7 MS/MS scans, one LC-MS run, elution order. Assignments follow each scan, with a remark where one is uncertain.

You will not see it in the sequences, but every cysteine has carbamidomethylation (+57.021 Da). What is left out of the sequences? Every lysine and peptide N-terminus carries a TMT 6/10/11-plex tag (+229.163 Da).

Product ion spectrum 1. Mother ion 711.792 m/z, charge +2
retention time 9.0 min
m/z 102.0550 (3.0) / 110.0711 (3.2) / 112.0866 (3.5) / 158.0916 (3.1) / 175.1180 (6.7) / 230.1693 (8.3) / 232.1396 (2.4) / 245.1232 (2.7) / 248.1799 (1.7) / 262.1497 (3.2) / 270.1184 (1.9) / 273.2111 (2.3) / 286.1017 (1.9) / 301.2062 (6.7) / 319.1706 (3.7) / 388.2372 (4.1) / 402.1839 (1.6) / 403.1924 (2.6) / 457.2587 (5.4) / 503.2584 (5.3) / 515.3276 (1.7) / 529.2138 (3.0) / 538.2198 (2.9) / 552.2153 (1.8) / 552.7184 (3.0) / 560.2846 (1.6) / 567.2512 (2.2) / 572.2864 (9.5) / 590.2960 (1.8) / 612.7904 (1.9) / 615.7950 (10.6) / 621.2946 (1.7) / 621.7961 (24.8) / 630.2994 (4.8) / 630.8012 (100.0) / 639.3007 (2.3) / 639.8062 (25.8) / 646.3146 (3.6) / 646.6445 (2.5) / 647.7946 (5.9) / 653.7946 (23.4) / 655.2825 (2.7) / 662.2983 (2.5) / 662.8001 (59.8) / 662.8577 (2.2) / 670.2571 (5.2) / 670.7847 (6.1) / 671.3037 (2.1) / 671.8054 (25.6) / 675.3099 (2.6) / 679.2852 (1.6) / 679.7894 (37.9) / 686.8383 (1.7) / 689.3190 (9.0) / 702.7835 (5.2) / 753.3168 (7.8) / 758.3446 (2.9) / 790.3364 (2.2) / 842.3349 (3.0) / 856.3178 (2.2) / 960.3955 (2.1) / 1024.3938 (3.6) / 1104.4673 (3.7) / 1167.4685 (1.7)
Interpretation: ASS(+79.97)DGEGTM(+15.99)SR
How sure: 0.98
Backbone bonds with an ion: 6 of 10
Explained peaks:
m/z 102.0550 (3.0) immonium E / 110.0711 (3.2) ? / 112.0866 (3.5) immonium R-NH3 / 158.0916 (3.1) y1-NH3 / 175.1180 (6.7) y1 / 230.1693 (8.3) intact tag / 232.1396 (2.4) ? / 245.1232 (2.7) y2-NH3 / 248.1799 (1.7) ? / 262.1497 (3.2) y2 / 270.1184 (1.9) ? / 273.2111 (2.3) a1 / 286.1017 (1.9) ? / 301.2062 (6.7) b1 / 319.1706 (3.7) ? / 388.2372 (4.1) b2 / 402.1839 (1.6) ? / 403.1924 (2.6) ? / 457.2587 (5.4) b3-H3PO4 / 503.2584 (5.3) y5-CH4SO / 515.3276 (1.7) ? / 529.2138 (3.0) ? / 538.2198 (2.9) ? / 552.2153 (1.8) ? / 552.7184 (3.0) ? / 560.2846 (1.6) ? / 567.2512 (2.2) y5 / 572.2864 (9.5) b4-H3PO4 / 590.2960 (1.8) ? / 612.7904 (1.9) ? / 615.7950 (10.6) ? / 621.2946 (1.7) ? / 621.7961 (24.8) ? / 630.2994 (4.8) ? / 630.8012 (100.0) ? / 639.3007 (2.3) ? / 639.8062 (25.8) ? / 646.3146 (3.6) ? / 646.6445 (2.5) ? / 647.7946 (5.9) ? / 653.7946 (23.4) ? / 655.2825 (2.7) ? / 662.2983 (2.5) ? / 662.8001 (59.8) prec-H3PO4^2+ / 662.8577 (2.2) ? / 670.2571 (5.2) b4 / 670.7847 (6.1) ? / 671.3037 (2.1) ? / 671.8054 (25.6) ? / 675.3099 (2.6) ? / 679.2852 (1.6) ? / 679.7894 (37.9) prec-CH4SO^2+ / 686.8383 (1.7) ? / 689.3190 (9.0) y7-CH4SO / 702.7835 (5.2) prec-H2O^2+ / 753.3168 (7.8) y7 / 758.3446 (2.9) b6-H3PO4 / 790.3364 (2.2) ? / 842.3349 (3.0) ? / 856.3178 (2.2) b6 / 960.3955 (2.1) ? / 1024.3938 (3.6) y10-H3PO4 / 1104.4673 (3.7) ? / 1167.4685 (1.7) ?

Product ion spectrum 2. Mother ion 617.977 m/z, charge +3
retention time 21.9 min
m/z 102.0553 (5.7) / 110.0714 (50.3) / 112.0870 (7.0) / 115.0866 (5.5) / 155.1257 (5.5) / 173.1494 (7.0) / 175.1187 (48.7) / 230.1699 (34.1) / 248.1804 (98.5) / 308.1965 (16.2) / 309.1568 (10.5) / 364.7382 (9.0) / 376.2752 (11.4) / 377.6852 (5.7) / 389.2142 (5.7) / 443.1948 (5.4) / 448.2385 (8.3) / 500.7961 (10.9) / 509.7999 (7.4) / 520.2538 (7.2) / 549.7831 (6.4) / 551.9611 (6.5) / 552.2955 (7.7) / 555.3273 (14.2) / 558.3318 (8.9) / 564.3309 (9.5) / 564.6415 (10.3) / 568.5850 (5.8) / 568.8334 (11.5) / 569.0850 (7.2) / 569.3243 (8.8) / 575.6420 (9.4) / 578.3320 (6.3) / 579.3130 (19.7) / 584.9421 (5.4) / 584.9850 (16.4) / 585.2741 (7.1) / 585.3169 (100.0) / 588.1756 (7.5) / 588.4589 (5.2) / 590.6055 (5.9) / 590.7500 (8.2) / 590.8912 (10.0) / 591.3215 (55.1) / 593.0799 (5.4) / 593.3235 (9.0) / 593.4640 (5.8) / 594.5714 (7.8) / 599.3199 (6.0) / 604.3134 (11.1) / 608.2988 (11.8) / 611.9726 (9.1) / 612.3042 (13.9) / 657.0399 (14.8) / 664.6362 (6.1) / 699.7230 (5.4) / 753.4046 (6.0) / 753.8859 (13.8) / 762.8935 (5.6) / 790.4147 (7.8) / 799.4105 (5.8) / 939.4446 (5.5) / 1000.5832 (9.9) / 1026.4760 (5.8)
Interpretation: ARS(+79.97)SLSANHPMVDR as its M+2 isotope
How sure: 0.25
Could also be: VFVHS(+79.97)SSLSRHMR (confidence 0.20); ARSS(+79.97)LSANHPMVDR as its M+2 isotope (confidence 0.10)
Explained peaks, assuming the first:
m/z 102.0553 (5.7) ? / 110.0714 (50.3) immonium H / 112.0870 (7.0) immonium R-NH3 / 115.0866 (5.5) ? / 155.1257 (5.5) ? / 173.1494 (7.0) ? / 175.1187 (48.7) y1 / 230.1699 (34.1) intact tag / 248.1804 (98.5) ? / 308.1965 (16.2) ? / 309.1568 (10.5) y5^2+ / 364.7382 (9.0) ? / 376.2752 (11.4) ? / 377.6852 (5.7) y6^2+ / 389.2142 (5.7) y3 / 443.1948 (5.4) ? / 448.2385 (8.3) ? / 500.7961 (10.9) ? / 509.7999 (7.4) ? / 520.2538 (7.2) y4 / 549.7831 (6.4) ? / 551.9611 (6.5) ? / 552.2955 (7.7) ? / 555.3273 (14.2) ? / 558.3318 (8.9) ? / 564.3309 (9.5) ? / 564.6415 (10.3) ? / 568.5850 (5.8) ? / 568.8334 (11.5) ? / 569.0850 (7.2) ? / 569.3243 (8.8) ? / 575.6420 (9.4) ? / 578.3320 (6.3) ? / 579.3130 (19.7) ? / 584.9421 (5.4) ? / 584.9850 (16.4) ? / 585.2741 (7.1) ? / 585.3169 (100.0) ? / 588.1756 (7.5) ? / 588.4589 (5.2) ? / 590.6055 (5.9) ? / 590.7500 (8.2) ? / 590.8912 (10.0) ? / 591.3215 (55.1) ? / 593.0799 (5.4) ? / 593.3235 (9.0) ? / 593.4640 (5.8) ? / 594.5714 (7.8) ? / 599.3199 (6.0) ? / 604.3134 (11.1) ? / 608.2988 (11.8) b9-H2O^2+ / 611.9726 (9.1) ? / 612.3042 (13.9) ? / 657.0399 (14.8) ? / 664.6362 (6.1) ? / 699.7230 (5.4) ? / 753.4046 (6.0) ? / 753.8859 (13.8) ? / 762.8935 (5.6) ? / 790.4147 (7.8) ? / 799.4105 (5.8) ? / 939.4446 (5.5) y8 / 1000.5832 (9.9) ? / 1026.4760 (5.8) y9

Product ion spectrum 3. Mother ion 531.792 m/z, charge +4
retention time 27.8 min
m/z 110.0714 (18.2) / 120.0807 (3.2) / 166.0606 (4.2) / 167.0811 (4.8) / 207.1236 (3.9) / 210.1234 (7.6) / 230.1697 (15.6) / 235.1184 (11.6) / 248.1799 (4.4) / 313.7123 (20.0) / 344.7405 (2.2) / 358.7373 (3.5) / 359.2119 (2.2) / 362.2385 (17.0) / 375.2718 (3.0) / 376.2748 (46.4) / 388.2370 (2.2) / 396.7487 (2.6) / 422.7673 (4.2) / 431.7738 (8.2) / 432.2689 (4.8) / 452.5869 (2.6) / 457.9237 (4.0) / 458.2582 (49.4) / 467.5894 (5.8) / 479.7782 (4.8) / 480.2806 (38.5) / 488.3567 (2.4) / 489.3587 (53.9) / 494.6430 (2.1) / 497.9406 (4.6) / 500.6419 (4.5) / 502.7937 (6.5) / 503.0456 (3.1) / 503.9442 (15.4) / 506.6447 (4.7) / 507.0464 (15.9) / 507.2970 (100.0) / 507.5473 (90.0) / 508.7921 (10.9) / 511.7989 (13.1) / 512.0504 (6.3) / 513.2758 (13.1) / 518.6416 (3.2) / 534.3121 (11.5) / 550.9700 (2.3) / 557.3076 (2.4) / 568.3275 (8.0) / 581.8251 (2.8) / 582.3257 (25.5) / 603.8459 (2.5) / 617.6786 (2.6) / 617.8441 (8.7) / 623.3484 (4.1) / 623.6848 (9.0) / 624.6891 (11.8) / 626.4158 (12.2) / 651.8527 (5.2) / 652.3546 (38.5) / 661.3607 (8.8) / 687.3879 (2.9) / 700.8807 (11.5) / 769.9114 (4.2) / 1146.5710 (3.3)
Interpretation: EKQN(+0.98)GFAS(+79.97)PHIK
How sure: 0.90
Backbone bonds with an ion: 11 of 11
Explained peaks:
m/z 110.0714 (18.2) immonium H / 120.0807 (3.2) immonium F / 166.0606 (4.2) ? / 167.0811 (4.8) ? / 207.1236 (3.9) internal PH-CO / 210.1234 (7.6) ? / 230.1697 (15.6) intact tag / 235.1184 (11.6) internal PH / 248.1799 (4.4) ? / 313.7123 (20.0) y3^2+ / 344.7405 (2.2) ? / 358.7373 (3.5) b2^2+ / 359.2119 (2.2) b1 / 362.2385 (17.0) y4^2+ / 375.2718 (3.0) ? / 376.2748 (46.4) y1 / 388.2370 (2.2) ? / 396.7487 (2.6) y5-H3PO4^2+ / 422.7673 (4.2) b3^2+ / 431.7738 (8.2) ? / 432.2689 (4.8) y6-H3PO4^2+ / 452.5869 (2.6) ? / 457.9237 (4.0) ? / 458.2582 (49.4) ? / 467.5894 (5.8) ? / 479.7782 (4.8) ? / 480.2806 (38.5) b4^2+ / 488.3567 (2.4) ? / 489.3587 (53.9) y2 / 494.6430 (2.1) ? / 497.9406 (4.6) ? / 500.6419 (4.5) ? / 502.7937 (6.5) ? / 503.0456 (3.1) ? / 503.9442 (15.4) ? / 506.6447 (4.7) ? / 507.0464 (15.9) ? / 507.2970 (100.0) prec-H3PO4^4+ / 507.5473 (90.0) prec-H3PO4^4+ M+1 / 508.7921 (10.9) b5^2+ / 511.7989 (13.1) ? / 512.0504 (6.3) ? / 513.2758 (13.1) ? / 518.6416 (3.2) ? / 534.3121 (11.5) y8-H3PO4^2+ / 550.9700 (2.3) ? / 557.3076 (2.4) ? / 568.3275 (8.0) ? / 581.8251 (2.8) ? / 582.3257 (25.5) b6^2+ / 603.8459 (2.5) ? / 617.6786 (2.6) ? / 617.8441 (8.7) b7^2+ / 623.3484 (4.1) ? / 623.6848 (9.0) ? / 624.6891 (11.8) ? / 626.4158 (12.2) y3 / 651.8527 (5.2) ? / 652.3546 (38.5) b8-H3PO4^2+ / 661.3607 (8.8) ? / 687.3879 (2.9) ? / 700.8807 (11.5) b9-H3PO4^2+ / 769.9114 (4.2) ? / 1146.5710 (3.3) ?

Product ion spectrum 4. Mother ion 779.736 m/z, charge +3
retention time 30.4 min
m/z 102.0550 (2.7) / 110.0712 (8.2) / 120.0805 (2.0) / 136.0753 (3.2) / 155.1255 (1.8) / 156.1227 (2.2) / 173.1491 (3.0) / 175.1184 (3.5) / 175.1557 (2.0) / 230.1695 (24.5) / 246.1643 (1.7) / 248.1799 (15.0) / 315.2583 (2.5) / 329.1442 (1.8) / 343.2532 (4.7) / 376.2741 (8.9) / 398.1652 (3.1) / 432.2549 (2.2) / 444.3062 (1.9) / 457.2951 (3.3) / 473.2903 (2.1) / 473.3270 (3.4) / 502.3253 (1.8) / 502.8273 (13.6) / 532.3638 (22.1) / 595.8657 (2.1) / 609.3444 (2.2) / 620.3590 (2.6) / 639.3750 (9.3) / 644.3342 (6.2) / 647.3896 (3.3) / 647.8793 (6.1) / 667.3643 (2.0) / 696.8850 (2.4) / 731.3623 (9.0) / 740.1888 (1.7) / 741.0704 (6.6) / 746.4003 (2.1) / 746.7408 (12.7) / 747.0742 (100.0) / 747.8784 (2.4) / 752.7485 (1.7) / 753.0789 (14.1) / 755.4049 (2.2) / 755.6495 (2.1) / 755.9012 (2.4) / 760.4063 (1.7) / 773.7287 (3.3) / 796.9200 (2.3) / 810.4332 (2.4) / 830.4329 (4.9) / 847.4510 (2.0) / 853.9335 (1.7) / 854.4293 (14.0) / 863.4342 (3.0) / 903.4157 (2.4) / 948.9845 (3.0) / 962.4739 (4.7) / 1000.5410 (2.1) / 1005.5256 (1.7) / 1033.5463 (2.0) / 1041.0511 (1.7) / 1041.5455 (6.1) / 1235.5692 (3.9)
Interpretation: LNYSAS(+79.97)DSADKN(+0.98)GVK
How sure: 0.90
Backbone bonds with an ion: 9 of 14
Explained peaks:
m/z 102.0550 (2.7) ? / 110.0712 (8.2) ? / 120.0805 (2.0) ? / 136.0753 (3.2) immonium Y / 155.1255 (1.8) ? / 156.1227 (2.2) ? / 173.1491 (3.0) ? / 175.1184 (3.5) ? / 175.1557 (2.0) ? / 230.1695 (24.5) intact tag / 246.1643 (1.7) ? / 248.1799 (15.0) ? / 315.2583 (2.5) a1 / 329.1442 (1.8) ? / 343.2532 (4.7) b1 / 376.2741 (8.9) y1 / 398.1652 (3.1) ? / 432.2549 (2.2) ? / 444.3062 (1.9) ? / 457.2951 (3.3) b2 / 473.2903 (2.1) internal DK / 473.3270 (3.4) ? / 502.3253 (1.8) ? / 502.8273 (13.6) y5^2+ / 532.3638 (22.1) y3 / 595.8657 (2.1) ? / 609.3444 (2.2) ? / 620.3590 (2.6) b3 / 639.3750 (9.3) y8^2+ / 644.3342 (6.2) ? / 647.3896 (3.3) y4 / 647.8793 (6.1) ? / 667.3643 (2.0) ? / 696.8850 (2.4) y9^2+ / 731.3623 (9.0) ? / 740.1888 (1.7) ? / 741.0704 (6.6) ? / 746.4003 (2.1) ? / 746.7408 (12.7) ? / 747.0742 (100.0) prec-H3PO4^3+ / 747.8784 (2.4) ? / 752.7485 (1.7) ? / 753.0789 (14.1) ? / 755.4049 (2.2) ? / 755.6495 (2.1) ? / 755.9012 (2.4) ? / 760.4063 (1.7) ? / 773.7287 (3.3) prec-H2O^3+ / 796.9200 (2.3) b11-H3PO4^2+ / 810.4332 (2.4) y12-H3PO4^2+ / 830.4329 (4.9) ? / 847.4510 (2.0) b6-H3PO4 / 853.9335 (1.7) ? / 854.4293 (14.0) b12-H3PO4^2+ / 863.4342 (3.0) ? / 903.4157 (2.4) b12^2+ / 948.9845 (3.0) y14-H3PO4^2+ / 962.4739 (4.7) b7-H3PO4 / 1000.5410 (2.1) ? / 1005.5256 (1.7) ? / 1033.5463 (2.0) ? / 1041.0511 (1.7) ? / 1041.5455 (6.1) ? / 1235.5692 (3.9) b10-H3PO4

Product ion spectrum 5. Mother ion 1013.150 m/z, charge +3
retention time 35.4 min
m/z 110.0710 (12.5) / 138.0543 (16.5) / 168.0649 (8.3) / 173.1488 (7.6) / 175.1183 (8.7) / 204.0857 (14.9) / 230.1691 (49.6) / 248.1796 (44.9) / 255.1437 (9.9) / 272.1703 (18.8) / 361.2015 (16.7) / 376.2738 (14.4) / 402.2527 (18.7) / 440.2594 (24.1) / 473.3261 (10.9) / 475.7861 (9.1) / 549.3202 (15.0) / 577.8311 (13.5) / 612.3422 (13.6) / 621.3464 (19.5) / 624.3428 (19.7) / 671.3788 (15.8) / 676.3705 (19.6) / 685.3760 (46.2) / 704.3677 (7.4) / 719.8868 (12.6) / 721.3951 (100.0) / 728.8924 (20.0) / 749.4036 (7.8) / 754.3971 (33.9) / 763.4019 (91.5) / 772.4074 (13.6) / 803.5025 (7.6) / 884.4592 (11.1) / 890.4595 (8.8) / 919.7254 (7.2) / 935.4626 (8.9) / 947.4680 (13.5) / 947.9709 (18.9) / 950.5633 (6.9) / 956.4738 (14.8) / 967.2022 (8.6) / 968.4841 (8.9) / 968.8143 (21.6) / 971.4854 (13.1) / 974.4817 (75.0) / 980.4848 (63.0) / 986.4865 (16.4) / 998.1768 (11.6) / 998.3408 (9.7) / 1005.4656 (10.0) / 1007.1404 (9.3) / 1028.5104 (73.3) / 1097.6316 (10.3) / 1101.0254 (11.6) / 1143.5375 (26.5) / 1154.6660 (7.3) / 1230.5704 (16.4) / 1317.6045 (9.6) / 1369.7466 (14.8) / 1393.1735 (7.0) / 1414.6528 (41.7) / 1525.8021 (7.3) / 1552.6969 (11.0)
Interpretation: SKEFFGSQSSPS(+79.97)SN(+0.98)GSYPPSPAPR
How sure: 0.90
Backbone bonds with an ion: 18 of 23
Explained peaks:
m/z 110.0710 (12.5) ? / 138.0543 (16.5) ? / 168.0649 (8.3) ? / 173.1488 (7.6) ? / 175.1183 (8.7) y1 / 204.0857 (14.9) ? / 230.1691 (49.6) intact tag / 248.1796 (44.9) ? / 255.1437 (9.9) y2-NH3 / 272.1703 (18.8) y2 / 361.2015 (16.7) y7^2+ / 376.2738 (14.4) ? / 402.2527 (18.7) b3^2+ / 440.2594 (24.1) y4 / 473.3261 (10.9) ? / 475.7861 (9.1) b4^2+ / 549.3202 (15.0) b5^2+ / 577.8311 (13.5) b6^2+ / 612.3422 (13.6) b7-H2O^2+ / 621.3464 (19.5) b7^2+ / 624.3428 (19.7) y6 / 671.3788 (15.8) ? / 676.3705 (19.6) b8-H2O^2+ / 685.3760 (46.2) b8^2+ / 704.3677 (7.4) y7-NH3 / 719.8868 (12.6) b9-H2O^2+ / 721.3951 (100.0) y7 / 728.8924 (20.0) b9^2+ / 749.4036 (7.8) ? / 754.3971 (33.9) ? / 763.4019 (91.5) b10-H2O^2+ / 772.4074 (13.6) b10^2+ / 803.5025 (7.6) b3 / 884.4592 (11.1) y8 / 890.4595 (8.8) ? / 919.7254 (7.2) ? / 935.4626 (8.9) ? / 947.4680 (13.5) ? / 947.9709 (18.9) ? / 950.5633 (6.9) b4 / 956.4738 (14.8) b14-H3PO4^2+ / 967.2022 (8.6) ? / 968.4841 (8.9) ? / 968.8143 (21.6) ? / 971.4854 (13.1) y9 / 974.4817 (75.0) ? / 980.4848 (63.0) prec-H3PO4^3+ / 986.4865 (16.4) ? / 998.1768 (11.6) ? / 998.3408 (9.7) ? / 1005.4656 (10.0) b14^2+ / 1007.1404 (9.3) prec-H2O^3+ / 1028.5104 (73.3) y10 / 1097.6316 (10.3) b5 / 1101.0254 (11.6) ? / 1143.5375 (26.5) y11 / 1154.6660 (7.3) ? / 1230.5704 (16.4) y12 / 1317.6045 (9.6) ? / 1369.7466 (14.8) b8 / 1393.1735 (7.0) ? / 1414.6528 (41.7) ? / 1525.8021 (7.3) b10-H2O / 1552.6969 (11.0) ?

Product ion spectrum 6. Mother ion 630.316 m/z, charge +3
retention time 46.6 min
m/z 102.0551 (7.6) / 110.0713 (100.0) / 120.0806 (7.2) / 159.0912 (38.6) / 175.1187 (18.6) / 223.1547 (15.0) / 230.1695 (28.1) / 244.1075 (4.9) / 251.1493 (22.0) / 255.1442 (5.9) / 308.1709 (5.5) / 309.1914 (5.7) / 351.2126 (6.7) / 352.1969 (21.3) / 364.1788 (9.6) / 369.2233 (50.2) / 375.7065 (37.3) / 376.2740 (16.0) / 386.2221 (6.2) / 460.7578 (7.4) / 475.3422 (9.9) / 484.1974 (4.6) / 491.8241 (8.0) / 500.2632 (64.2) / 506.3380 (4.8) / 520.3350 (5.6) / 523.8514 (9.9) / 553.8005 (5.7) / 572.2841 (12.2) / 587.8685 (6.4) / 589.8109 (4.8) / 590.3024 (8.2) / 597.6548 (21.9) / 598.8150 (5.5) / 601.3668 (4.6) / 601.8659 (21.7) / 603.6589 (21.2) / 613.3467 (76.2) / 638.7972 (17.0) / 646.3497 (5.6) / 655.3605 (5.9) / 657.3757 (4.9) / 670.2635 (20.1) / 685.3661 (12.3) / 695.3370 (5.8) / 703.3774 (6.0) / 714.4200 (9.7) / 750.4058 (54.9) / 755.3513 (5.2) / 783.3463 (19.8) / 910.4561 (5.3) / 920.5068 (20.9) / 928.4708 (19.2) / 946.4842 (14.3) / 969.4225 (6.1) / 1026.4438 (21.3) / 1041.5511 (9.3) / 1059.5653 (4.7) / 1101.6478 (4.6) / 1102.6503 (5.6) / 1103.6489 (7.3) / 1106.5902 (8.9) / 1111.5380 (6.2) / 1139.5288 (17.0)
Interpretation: S(+79.97)SGELWGLHLMPPR
How sure: 0.50
Could also be: SS(+79.97)GELWGLHLMPPR (confidence 0.25); SS(+79.97)GELWGIHLMPPR (confidence 0.25)
Explained peaks, assuming the first:
m/z 102.0551 (7.6) immonium E / 110.0713 (100.0) immonium H / 120.0806 (7.2) ? / 159.0912 (38.6) immonium W / 175.1187 (18.6) y1 / 223.1547 (15.0) internal LH-CO / 230.1695 (28.1) intact tag / 244.1075 (4.9) internal WG / 251.1493 (22.0) internal LH / 255.1442 (5.9) y2-NH3 / 308.1709 (5.5) internal GLH / 309.1914 (5.7) ? / 351.2126 (6.7) y3-H2O / 352.1969 (21.3) y3-NH3 / 364.1788 (9.6) ? / 369.2233 (50.2) y3 / 375.7065 (37.3) y6^2+ / 376.2740 (16.0) ? / 386.2221 (6.2) b2-H3PO4 / 460.7578 (7.4) y8^2+ / 475.3422 (9.9) ? / 484.1974 (4.6) b2 / 491.8241 (8.0) ? / 500.2632 (64.2) y4 / 506.3380 (4.8) ? / 520.3350 (5.6) ? / 523.8514 (9.9) ? / 553.8005 (5.7) y9^2+ / 572.2841 (12.2) b4-H3PO4 / 587.8685 (6.4) ? / 589.8109 (4.8) b9-H3PO4^2+ / 590.3024 (8.2) ? / 597.6548 (21.9) prec-H3PO4^3+ / 598.8150 (5.5) ? / 601.3668 (4.6) ? / 601.8659 (21.7) ? / 603.6589 (21.2) ? / 613.3467 (76.2) y5 / 638.7972 (17.0) b9^2+ / 646.3497 (5.6) b10-H3PO4^2+ / 655.3605 (5.9) ? / 657.3757 (4.9) ? / 670.2635 (20.1) b4 / 685.3661 (12.3) b5-H3PO4 / 695.3370 (5.8) b10^2+ / 703.3774 (6.0) y12^2+ / 714.4200 (9.7) ? / 750.4058 (54.9) y6 / 755.3513 (5.2) a5 / 783.3463 (19.8) b5 / 910.4561 (5.3) ? / 920.5068 (20.9) y8 / 928.4708 (19.2) b7-H3PO4 / 946.4842 (14.3) ? / 969.4225 (6.1) b6 / 1026.4438 (21.3) b7 / 1041.5511 (9.3) b8-H3PO4 / 1059.5653 (4.7) ? / 1101.6478 (4.6) ? / 1102.6503 (5.6) ? / 1103.6489 (7.3) ? / 1106.5902 (8.9) y9 / 1111.5380 (6.2) a8 / 1139.5288 (17.0) b8

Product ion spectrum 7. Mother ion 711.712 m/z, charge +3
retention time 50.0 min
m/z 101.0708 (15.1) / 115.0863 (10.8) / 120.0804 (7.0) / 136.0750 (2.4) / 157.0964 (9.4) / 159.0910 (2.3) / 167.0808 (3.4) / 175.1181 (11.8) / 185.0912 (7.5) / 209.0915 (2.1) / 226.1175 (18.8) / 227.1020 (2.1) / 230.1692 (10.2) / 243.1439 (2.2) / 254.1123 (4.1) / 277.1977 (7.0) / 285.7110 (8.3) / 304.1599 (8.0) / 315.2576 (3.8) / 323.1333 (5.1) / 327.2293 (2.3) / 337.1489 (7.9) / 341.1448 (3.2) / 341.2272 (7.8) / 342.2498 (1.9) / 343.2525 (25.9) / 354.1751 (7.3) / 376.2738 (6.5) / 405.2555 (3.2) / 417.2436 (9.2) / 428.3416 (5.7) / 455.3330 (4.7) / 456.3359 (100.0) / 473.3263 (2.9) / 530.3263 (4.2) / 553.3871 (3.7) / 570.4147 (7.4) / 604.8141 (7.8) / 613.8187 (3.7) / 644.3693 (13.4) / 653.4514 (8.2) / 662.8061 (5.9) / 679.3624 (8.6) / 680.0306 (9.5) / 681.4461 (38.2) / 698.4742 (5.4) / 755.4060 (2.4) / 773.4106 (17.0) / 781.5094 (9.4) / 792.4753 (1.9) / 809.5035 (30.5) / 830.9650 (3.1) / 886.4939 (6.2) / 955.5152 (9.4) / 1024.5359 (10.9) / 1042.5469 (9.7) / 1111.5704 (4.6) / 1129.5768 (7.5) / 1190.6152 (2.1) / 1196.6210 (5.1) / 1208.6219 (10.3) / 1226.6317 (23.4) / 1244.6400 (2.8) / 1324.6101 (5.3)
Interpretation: LLPQQPSSS(+79.97)LENLLER
How sure: 0.80
Could also be: LLPQQPSS(+79.97)SLENLLER (confidence 0.15)
Explained peaks, assuming the first:
m/z 101.0708 (15.1) immonium Q / 115.0863 (10.8) ? / 120.0804 (7.0) ? / 136.0750 (2.4) ? / 157.0964 (9.4) internal PS-CO / 159.0910 (2.3) ? / 167.0808 (3.4) internal PS-H2O / 175.1181 (11.8) y1 / 185.0912 (7.5) internal PS / 209.0915 (2.1) ? / 226.1175 (18.8) internal PQ / 227.1020 (2.1) ? / 230.1692 (10.2) intact tag / 243.1439 (2.2) ? / 254.1123 (4.1) ? / 277.1977 (7.0) ? / 285.7110 (8.3) ? / 304.1599 (8.0) y2 / 315.2576 (3.8) a1 / 323.1333 (5.1) ? / 327.2293 (2.3) ? / 337.1489 (7.9) ? / 341.1448 (3.2) ? / 341.2272 (7.8) ? / 342.2498 (1.9) ? / 343.2525 (25.9) b1 / 354.1751 (7.3) internal PQQ / 376.2738 (6.5) ? / 405.2555 (3.2) ? / 417.2436 (9.2) y3 / 428.3416 (5.7) a2 / 455.3330 (4.7) ? / 456.3359 (100.0) b2 / 473.3263 (2.9) ? / 530.3263 (4.2) y4 / 553.3871 (3.7) b3 / 570.4147 (7.4) ? / 604.8141 (7.8) ? / 613.8187 (3.7) y11-H3PO4^2+ / 644.3693 (13.4) y5 / 653.4514 (8.2) a4 / 662.8061 (5.9) y11^2+ / 679.3624 (8.6) ? / 680.0306 (9.5) ? / 681.4461 (38.2) b4 / 698.4742 (5.4) ? / 755.4060 (2.4) y6-H2O / 773.4106 (17.0) y6 / 781.5094 (9.4) a5 / 792.4753 (1.9) b5-NH3 / 809.5035 (30.5) b5 / 830.9650 (3.1) ? / 886.4939 (6.2) y7 / 955.5152 (9.4) y8-H3PO4 / 1024.5359 (10.9) ? / 1042.5469 (9.7) y9-H3PO4 / 1111.5704 (4.6) ? / 1129.5768 (7.5) y10-H3PO4 / 1190.6152 (2.1) ? / 1196.6210 (5.1) ? / 1208.6219 (10.3) ? / 1226.6317 (23.4) y11-H3PO4 / 1244.6400 (2.8) ? / 1324.6101 (5.3) y11

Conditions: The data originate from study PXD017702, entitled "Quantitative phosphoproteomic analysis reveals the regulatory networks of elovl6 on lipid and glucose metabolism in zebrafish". Source organism: Danio rerio. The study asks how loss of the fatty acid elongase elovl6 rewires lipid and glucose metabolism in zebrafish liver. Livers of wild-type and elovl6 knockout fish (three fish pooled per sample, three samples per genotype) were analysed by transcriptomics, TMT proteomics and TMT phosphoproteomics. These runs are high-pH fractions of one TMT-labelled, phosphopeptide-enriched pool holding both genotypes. Peptides were produced with trypsin as the protease. Instrument: Q Exactive Plus, HCD.